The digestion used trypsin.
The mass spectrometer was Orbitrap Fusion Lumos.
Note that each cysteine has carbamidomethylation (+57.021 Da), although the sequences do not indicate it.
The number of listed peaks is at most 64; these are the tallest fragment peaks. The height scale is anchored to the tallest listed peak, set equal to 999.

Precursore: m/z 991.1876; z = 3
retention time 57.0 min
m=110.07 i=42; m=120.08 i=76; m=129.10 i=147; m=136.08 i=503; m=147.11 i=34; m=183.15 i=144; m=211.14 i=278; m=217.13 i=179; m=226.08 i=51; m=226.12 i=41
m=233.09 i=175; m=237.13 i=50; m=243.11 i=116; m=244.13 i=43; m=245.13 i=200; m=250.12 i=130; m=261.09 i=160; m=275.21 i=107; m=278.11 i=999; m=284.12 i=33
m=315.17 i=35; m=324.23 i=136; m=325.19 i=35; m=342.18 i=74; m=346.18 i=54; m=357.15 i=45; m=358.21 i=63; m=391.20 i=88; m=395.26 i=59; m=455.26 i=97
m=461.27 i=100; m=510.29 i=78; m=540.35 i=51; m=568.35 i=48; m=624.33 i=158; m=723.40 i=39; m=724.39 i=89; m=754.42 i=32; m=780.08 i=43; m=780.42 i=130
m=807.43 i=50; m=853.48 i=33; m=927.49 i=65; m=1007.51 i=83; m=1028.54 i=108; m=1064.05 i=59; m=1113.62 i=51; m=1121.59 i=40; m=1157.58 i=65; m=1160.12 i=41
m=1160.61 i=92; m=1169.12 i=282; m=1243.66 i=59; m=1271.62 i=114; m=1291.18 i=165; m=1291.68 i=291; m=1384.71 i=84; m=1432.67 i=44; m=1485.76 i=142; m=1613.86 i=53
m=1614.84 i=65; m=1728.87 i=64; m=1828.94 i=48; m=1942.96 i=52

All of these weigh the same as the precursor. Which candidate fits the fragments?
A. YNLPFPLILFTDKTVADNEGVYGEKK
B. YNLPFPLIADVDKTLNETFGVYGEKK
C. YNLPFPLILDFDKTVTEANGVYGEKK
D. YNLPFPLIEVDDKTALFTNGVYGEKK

Choose B, YNLPFPLIADVDKTLNETFGVYGEKK.

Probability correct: 99%
Peak labels: 278.11 is b2; 136.08 is imm. Y; 1291.68 is y23++ M+1; 1169.12 is y21++; 211.14 is int(LP); 245.13 is int(PF); 217.13 is int(PF-CO); 1291.18 is y23++; 261.09 is b2-NH3; 624.33 is y5; 129.10 is y1-H2O; 183.15 is int(LP-CO); 1485.76 is y13; 324.23 is int(PLI); 250.12 is a2; 780.42 is y7; 1271.62 is y11; 1028.54 is y9; 275.21 is y2; 461.27 is y4; 455.26 is int(LPFP); 1160.61 is y21-NH3++; 391.20 is b3; 1384.71 is y12; 1007.51 is y18++; 510.29 is int(PLIAD); 120.08 is imm. F; 342.18 is int(PFP); 1157.58 is y10; 927.49 is y8; 1728.87 is y15; 358.21 is int(LPF); 1064.05 is y19++; 395.26 is int(PLIA); 1613.86 is y14; 1942.96 is y17; 807.43 is y14++; 568.35 is int(PFPLI); 244.13 is int(DK); 1160.12 is y21-H2O++; 723.40 is y6; 315.17 is int(GEK); 325.19 is int(NLP); 147.11 is y1